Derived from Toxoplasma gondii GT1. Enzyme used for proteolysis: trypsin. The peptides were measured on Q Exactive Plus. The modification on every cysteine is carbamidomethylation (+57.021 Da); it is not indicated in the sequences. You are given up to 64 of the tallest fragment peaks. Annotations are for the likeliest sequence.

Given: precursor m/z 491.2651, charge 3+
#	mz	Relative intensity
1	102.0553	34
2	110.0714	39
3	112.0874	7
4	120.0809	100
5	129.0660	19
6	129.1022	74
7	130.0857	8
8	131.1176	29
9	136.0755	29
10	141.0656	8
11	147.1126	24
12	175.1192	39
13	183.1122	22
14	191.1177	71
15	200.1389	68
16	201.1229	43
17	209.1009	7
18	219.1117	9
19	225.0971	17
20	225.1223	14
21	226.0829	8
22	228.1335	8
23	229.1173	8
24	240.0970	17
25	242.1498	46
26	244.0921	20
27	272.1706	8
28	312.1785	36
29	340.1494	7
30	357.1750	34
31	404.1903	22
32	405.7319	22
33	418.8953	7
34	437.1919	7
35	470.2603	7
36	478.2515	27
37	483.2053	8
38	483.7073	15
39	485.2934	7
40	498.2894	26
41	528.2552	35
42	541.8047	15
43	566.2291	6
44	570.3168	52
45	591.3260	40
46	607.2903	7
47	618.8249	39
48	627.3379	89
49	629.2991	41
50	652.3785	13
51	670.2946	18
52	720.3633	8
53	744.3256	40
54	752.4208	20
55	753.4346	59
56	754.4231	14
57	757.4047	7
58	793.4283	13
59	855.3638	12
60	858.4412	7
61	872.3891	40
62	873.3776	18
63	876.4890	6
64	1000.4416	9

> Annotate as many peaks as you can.
175.1192: y1+ +R
272.1706: y2+ +P
485.2934: y4+ +RG
405.7319: y7++ +PID
498.2894: y9++ +GK
541.8047: y10++ +S
570.3168: y11++ +G
627.3379: y12++ +N
219.1117: b2+ +AF
793.4283: y7-NH3+
618.8249: y12-NH3++
191.1177: a2+
112.0874: imm. R-NH3
120.0809: imm. F

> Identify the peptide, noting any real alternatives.
AFNGSGKPIDRGPR
Confidence: 99%
Likely co-fragmented peptide: IQDLQQDTSEHR, charge 3, m/z 490.57; its peaks: b2+ 242.1498, y2+ 312.1785, b3+ 357.1750, b4+ 470.2603, y4+ 528.2552, y5+ 629.2991, y6+ 744.3256, y7+ 872.3891, y8+ 1000.4416